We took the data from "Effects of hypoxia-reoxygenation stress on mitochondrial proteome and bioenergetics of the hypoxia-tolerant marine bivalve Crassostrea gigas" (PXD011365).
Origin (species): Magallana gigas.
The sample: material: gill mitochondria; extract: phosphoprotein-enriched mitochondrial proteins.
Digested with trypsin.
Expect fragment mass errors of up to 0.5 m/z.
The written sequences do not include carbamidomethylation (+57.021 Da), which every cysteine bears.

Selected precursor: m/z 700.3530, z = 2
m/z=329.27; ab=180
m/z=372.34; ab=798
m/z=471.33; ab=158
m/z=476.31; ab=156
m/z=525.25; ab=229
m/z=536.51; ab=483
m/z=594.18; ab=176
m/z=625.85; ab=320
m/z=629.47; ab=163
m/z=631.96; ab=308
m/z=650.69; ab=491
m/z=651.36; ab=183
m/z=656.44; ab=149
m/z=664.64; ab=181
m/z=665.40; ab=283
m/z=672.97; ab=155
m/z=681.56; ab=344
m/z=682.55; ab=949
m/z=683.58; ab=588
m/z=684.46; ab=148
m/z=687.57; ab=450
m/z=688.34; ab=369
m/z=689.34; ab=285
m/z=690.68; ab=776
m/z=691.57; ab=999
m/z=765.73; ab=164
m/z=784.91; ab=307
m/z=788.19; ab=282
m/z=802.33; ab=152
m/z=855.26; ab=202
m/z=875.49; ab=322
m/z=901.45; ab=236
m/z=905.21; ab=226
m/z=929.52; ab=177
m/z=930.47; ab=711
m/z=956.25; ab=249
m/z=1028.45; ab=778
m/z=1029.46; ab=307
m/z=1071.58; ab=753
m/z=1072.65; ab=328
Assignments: [(372.34, "y(3) +PQK"), (471.33, "y(4) +V"), (875.49, "y(8)"), (1071.58, "y(10) +PV"), (536.51, "y(10)++"), (629.47, "y(12)++ +AD"), (329.27, "b(4)"), (525.25, "b(6) +PV"), (929.52, "b(10)"), (1028.45, "b(11) +V"), (901.45, "a(10)"), (691.57, "precursor-H2O++"), (1029.46, "b(11) 13C"), (1072.65, "y(10) 13C")]
Best match: AAADPVSSTEVPQK
Confidence: probable, 90%
Modifications: none
Formula: C59H98N16O23
Theoretical neutral mass: 1398.6991 Da
Error: -5.4 ppm
Matched intensity: 41%
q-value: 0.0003
Stretches of unproven order: A3-D4, P5-V6, S7-E10, P12-K14